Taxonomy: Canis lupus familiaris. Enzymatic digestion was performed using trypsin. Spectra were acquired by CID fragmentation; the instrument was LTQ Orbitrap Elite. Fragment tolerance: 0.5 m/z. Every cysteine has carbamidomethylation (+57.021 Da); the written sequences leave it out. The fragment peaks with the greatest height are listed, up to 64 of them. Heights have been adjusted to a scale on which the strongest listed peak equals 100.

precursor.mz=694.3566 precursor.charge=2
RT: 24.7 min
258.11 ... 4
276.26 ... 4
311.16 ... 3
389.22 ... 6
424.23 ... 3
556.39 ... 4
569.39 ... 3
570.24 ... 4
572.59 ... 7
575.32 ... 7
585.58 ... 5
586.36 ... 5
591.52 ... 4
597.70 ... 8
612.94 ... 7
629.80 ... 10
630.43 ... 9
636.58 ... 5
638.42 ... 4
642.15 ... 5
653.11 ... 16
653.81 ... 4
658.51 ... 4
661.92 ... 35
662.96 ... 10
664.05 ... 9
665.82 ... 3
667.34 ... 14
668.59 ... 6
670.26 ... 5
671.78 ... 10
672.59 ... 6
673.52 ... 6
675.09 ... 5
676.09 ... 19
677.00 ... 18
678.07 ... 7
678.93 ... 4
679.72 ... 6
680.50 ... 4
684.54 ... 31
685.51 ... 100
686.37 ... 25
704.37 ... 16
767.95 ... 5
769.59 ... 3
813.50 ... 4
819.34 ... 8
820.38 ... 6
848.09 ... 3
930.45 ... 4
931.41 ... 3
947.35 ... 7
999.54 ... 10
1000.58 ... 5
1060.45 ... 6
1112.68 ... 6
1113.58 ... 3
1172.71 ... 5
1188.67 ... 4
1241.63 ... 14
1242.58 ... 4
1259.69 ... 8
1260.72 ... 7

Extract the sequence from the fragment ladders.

Taking the precursor at m/z 694.3566 with its charge of 2+, we get a neutral mass of 1386.699 Da.

y series, C-terminal end first, starting from the mass of water plus a proton (19.018):
y2 276.26: +257.24 = a mass that would fit A + W, or C(+57.02) + P, or E + K/Q, or R + T
y3 389.22: +112.96 = L/I
y 575.32: +186.10 = a mass that would fit W, or A + D, or E + G, or S + V
y 704.37: +129.05 = E
y 819.34: +114.97 = D
y 947.35: +128.01 = K/Q
y 1060.45: +113.10 = L/I
y 1188.67: +128.22 = K/Q
y 1259.69: +71.02 = A
Step from the final y ion to the whole peptide (MH+): 128.02 = K/Q

Take a proton (1.007) as the start and read the b series from the N-terminus:
b 569.39: +568.38 = a gap, not read here
b 684.54: +115.15 = D
b 813.50: +128.96 = E
b 999.54: +186.04 = a mass that would fit W, or A + D, or E + G, or S + V
b 1112.68: +113.14 = L/I
b 1241.63: +128.95 = E
Last b ion to MH+ minus water: 128.07 = K/Q

Putting the steps together: (K/Q)A(K/Q)L(K/Q)DE<gap 186.04>LE(K/Q). This is not a full sequence. Each L may be isoleucine.

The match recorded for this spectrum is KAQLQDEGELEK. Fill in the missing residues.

186.04: GE, 186.064 by calculation
Calculated mass 1386.699 Da; observed 1386.699 Da.

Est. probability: 99%
Ions assigned:
685.51 prec-H2O++
684.54 b6+
704.37 y6+
1241.63 b11+
667.34 b6-NH3+
999.54 b9+
630.43 y11++
1259.69 y11+
819.34 y7+
947.35 y8+
575.32 y5+
1260.72 y11+ 13C
1060.45 y9+
389.22 y3+
1112.68 b10+
1000.58 b9+ 13C
813.50 b7+
276.26 y2+
930.45 y8-NH3+
258.11 y2-H2O+
1188.67 y10+
1113.58 b10+ 13C
424.23 b4-NH3+
569.39 b5+
311.16 b3-NH3+